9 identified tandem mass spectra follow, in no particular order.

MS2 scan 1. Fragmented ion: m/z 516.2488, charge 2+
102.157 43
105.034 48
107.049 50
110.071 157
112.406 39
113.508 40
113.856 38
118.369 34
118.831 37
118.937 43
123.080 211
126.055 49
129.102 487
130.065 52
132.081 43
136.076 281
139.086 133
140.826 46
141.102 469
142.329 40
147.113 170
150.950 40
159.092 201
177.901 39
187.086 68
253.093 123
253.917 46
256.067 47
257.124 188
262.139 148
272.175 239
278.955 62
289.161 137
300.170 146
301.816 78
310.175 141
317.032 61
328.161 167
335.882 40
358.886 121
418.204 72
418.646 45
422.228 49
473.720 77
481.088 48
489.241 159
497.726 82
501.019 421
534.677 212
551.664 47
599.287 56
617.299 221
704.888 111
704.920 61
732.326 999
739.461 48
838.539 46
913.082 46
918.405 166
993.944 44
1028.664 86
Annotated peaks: 289.161 = y2 +NR | 418.204 = y3 +E | 489.241 = y4 +A | 617.299 = y5 +Q | 732.326 = y6 +D | 918.405 = y7 +W | 300.170 = b2 +LW | 599.287 = y5-H2O | 272.175 = a2 | 159.092 = imm. W
Best candidate: LWDQAENR, probability 99%

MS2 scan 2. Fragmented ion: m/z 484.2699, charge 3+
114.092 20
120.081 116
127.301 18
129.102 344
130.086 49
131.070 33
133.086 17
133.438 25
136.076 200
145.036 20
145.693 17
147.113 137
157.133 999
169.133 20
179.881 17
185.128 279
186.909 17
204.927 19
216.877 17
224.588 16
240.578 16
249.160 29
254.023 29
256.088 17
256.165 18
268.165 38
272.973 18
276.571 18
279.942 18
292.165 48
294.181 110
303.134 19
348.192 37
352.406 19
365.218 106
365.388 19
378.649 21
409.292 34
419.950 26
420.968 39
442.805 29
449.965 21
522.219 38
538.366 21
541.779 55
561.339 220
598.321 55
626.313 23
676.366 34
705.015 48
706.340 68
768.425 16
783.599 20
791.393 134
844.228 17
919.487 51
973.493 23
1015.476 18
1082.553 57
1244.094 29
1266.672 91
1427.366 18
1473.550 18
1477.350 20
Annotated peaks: 147.113 = y1 +K | 294.181 = y2 +F | 365.218 = y3 +A | 561.339 = y5 +PV | 676.366 = y6 +D | 791.393 = y7 +D | 919.487 = y8 +K | 1082.553 = y9 +Y | 541.779 = y9²⁺ | 598.321 = y10²⁺ +L | 1266.672 = y11 +A | 185.128 = b2 +AI | 256.165 = b3 +A | 129.102 = y1-H2O | 130.086 = y1-NH3 | 348.192 = y3-NH3 | 157.133 = a2 | 268.165 = PVA internal | 292.165 = YK internal | 522.219 = YKDD internal | 120.081 = imm. F | 136.076 = imm. Y
Best candidate: AIALYKDDPVAFK, probability 99%

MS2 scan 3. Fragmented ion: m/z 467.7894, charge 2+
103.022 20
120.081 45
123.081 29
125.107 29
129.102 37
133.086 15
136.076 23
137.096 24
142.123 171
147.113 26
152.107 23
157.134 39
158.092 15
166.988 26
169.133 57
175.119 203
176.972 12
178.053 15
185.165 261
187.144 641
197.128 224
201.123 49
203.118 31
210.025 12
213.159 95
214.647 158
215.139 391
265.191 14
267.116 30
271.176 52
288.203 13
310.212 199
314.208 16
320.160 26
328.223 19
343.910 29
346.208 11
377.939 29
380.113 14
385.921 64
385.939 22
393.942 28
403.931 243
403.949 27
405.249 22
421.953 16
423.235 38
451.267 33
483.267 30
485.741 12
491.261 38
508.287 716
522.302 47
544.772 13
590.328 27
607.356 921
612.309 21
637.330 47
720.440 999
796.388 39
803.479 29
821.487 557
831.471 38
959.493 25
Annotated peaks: 175.119 = y1 +R | 288.203 = y2 +I | 451.267 = y3 +Y | 508.287 = y4 +G | 607.356 = y5 +V | 720.440 = y6 +I | 821.487 = y7 +T | 215.139 = b2 +IT | 328.223 = b3 +I | 158.092 = y1-NH3 | 271.176 = y2-NH3 | 491.261 = y4-NH3 | 590.328 = y5-NH3 | 803.479 = y7-H2O | 197.128 = b2-H2O | 310.212 = b3-H2O | 187.144 = a2 | 185.165 = IV-CO internal | 213.159 = IV internal | 314.208 = TIV internal | 320.160 = VGY internal | 136.076 = imm. Y
Best candidate: ITIVGYIR, probability 99%

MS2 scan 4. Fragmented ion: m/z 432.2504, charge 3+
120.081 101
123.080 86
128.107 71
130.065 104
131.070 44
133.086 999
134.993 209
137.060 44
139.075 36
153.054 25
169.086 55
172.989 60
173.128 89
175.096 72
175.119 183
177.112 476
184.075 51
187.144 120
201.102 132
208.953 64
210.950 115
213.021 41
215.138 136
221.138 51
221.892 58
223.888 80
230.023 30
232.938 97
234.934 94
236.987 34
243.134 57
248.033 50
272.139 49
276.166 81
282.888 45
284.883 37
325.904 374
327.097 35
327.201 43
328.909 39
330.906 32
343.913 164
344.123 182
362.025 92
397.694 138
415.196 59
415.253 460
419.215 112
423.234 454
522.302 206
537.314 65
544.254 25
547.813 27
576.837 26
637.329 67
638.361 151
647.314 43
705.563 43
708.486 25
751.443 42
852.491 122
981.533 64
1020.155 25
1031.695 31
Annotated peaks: 175.119 = y1 +R | 537.314 = y4 +SFK | 638.361 = y5 +T | 751.443 = y6 +L | 852.491 = y7 +T | 981.533 = y8 +E | 547.813 = y9²⁺ +L | 173.128 = a2 | 120.081 = imm. F
Best candidate: VTLETLTSFKR, probability 90%

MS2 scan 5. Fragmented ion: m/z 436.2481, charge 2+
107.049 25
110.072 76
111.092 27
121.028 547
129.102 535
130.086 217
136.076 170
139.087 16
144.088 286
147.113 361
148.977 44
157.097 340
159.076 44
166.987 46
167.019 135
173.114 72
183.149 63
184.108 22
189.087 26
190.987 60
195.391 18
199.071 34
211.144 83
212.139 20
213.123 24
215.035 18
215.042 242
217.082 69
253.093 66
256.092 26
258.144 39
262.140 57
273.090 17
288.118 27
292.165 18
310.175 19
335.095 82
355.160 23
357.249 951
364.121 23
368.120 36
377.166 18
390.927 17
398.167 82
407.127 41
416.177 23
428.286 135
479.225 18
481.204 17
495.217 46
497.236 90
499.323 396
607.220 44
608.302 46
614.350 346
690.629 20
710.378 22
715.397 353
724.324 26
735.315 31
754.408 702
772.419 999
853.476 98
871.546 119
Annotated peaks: 147.113 = y1 +K | 357.249 = y3 +PL | 428.286 = y4 +A | 499.323 = y5 +A | 614.350 = y6 +D | 715.397 = y7 +T | 772.419 = y8 +G | 157.097 = b2 +VG | 258.144 = b3 +T | 130.086 = y1-NH3 | 754.408 = y8-H2O | 139.087 = b2-H2O | 355.160 = b4-H2O | 497.236 = b6-H2O | 129.102 = a2 | 159.076 = GT internal | 183.149 = PL-CO internal | 189.087 = TD-CO internal | 199.071 = TD-H2O internal | 211.144 = PL internal | 217.082 = TD internal | 288.118 = TDA internal
Best candidate: VGTDAAPLK, probability 99%

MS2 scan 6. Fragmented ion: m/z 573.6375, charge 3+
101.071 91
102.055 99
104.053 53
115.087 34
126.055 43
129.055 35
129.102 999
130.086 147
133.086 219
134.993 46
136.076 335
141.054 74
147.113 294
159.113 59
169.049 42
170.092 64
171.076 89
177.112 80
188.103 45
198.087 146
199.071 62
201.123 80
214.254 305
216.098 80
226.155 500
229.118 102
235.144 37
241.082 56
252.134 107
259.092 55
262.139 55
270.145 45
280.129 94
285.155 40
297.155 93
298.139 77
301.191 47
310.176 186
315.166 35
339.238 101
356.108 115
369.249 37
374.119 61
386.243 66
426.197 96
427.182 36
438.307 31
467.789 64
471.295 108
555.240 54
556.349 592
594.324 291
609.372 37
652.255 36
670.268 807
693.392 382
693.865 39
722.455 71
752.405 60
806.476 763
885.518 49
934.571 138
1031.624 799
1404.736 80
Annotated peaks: 147.113 = y1 +K | 310.176 = y2 +Y | 594.324 = y5 +GNL | 693.392 = y6 +V | 806.476 = y7 +L | 934.571 = y8 +K | 467.789 = y8²⁺ | 1031.624 = y9 +P | 1404.736 = y12 +EED | 752.405 = y13²⁺ +V | 216.098 = b2 +QS | 315.166 = b3 +V | 129.102 = y1-H2O | 130.086 = y1-NH3 | 693.865 = y12-H2O²⁺ | 198.087 = b2-H2O | 199.071 = b2-NH3 | 297.155 = b3-H2O | 298.139 = b3-NH3 | 426.197 = b4-H2O | 427.182 = b4-NH3 | 555.240 = b5-H2O | 670.268 = b6-H2O | 101.071 = a1 | 188.103 = a2 | 201.123 = VE-CO internal | 226.155 = PK internal | 229.118 = VE internal | 241.082 = EE-H2O internal | 259.092 = EE internal | 285.155 = GNL internal | 339.238 = PKL internal | 356.108 = EED-H2O internal | 374.119 = EED internal | 438.307 = PKLV internal | 609.372 = PKLVGN internal | 102.055 = imm. E | 136.076 = imm. Y
Best candidate: QSVEEDPKLVGNLYK, probability 99%

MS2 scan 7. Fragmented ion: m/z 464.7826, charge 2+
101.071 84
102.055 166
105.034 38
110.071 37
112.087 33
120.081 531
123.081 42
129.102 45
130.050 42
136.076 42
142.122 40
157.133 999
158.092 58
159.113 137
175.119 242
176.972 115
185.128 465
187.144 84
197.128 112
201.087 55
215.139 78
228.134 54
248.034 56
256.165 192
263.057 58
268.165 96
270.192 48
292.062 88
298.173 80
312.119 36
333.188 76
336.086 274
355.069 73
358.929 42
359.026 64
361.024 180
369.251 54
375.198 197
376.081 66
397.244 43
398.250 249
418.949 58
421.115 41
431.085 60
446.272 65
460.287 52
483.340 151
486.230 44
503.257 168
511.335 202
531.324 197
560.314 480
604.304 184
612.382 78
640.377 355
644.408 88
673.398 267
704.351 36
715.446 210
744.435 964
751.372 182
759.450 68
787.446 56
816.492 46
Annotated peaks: 175.119 = y1 +R | 333.188 = y3 +SA | 446.272 = y4 +L | 560.314 = y5 +N | 673.398 = y6 +I | 744.435 = y7 +A | 185.128 = b2 +AI | 256.165 = b3 +A | 369.251 = b4 +I | 158.092 = y1-NH3 | 157.133 = a2 | 228.134 = IN internal | 112.087 = imm. R-NH3
Best candidate: AIAINLSAR, probability 99%

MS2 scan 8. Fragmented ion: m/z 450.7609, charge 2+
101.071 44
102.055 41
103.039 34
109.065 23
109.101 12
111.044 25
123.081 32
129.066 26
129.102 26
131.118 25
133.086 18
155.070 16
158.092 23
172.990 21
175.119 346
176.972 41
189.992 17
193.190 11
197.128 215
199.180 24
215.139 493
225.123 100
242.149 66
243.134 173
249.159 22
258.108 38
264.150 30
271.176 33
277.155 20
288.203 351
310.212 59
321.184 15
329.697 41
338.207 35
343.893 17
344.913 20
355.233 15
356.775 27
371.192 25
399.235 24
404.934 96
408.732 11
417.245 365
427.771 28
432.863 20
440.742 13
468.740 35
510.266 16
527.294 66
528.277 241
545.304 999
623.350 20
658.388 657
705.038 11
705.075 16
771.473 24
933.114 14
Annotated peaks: 175.119 = y1 +R | 288.203 = y2 +I | 417.245 = y3 +E | 545.304 = y4 +Q | 658.388 = y5 +I | 329.697 = y5²⁺ | 771.473 = y6 +L | 243.134 = b2 +EL | 158.092 = y1-NH3 | 271.176 = y2-NH3 | 399.235 = y3-H2O | 527.294 = y4-H2O | 528.277 = y4-NH3 | 264.150 = y4-H2O²⁺ | 321.184 = y5-NH3²⁺ | 225.123 = b2-H2O | 338.207 = b3-H2O | 102.055 = a1 | 215.139 = a2 | 242.149 = IQ internal | 258.108 = QE internal | 355.233 = LIQ internal | 371.192 = IQE internal | 101.071 = imm. Q
Best candidate: ELIQEIR, probability 99%

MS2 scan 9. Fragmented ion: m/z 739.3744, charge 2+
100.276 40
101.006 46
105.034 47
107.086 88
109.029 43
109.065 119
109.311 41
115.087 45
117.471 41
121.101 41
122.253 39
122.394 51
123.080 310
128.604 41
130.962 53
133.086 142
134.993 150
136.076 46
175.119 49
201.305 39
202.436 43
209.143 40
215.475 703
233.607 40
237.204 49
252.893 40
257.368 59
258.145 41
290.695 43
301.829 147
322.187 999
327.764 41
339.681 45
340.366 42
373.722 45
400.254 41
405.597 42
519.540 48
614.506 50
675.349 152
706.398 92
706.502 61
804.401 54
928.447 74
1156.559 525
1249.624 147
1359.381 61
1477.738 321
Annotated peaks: 175.119 = y1 +R | 322.187 = y2 +F | 706.398 = y5 +IRD | 1249.624 = y10 | 1156.559 = b10 | 804.401 = y6-NH3 | 1477.738 = parent
Best candidate: IDLNNSDIRDFR, probability 90%

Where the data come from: The biological source of the sample is Synechocystis sp. PCC 6803. High-density culture, rhamnose induction 24 h, bead lysis, DDM solubilisation, anti-FLAG M2 co-IP, FLAG peptide elution; Lys-C/trypsin digestion, StageTip cleanup; EASY-nLC 1200 C18 36 min gradient, Q Exactive HF DDA top7 HCD. Digestion enzyme: trypsin. For these measurements the instrument was Q Exactive HF. The software merged each recognised isotope cluster into one peak at charge 1.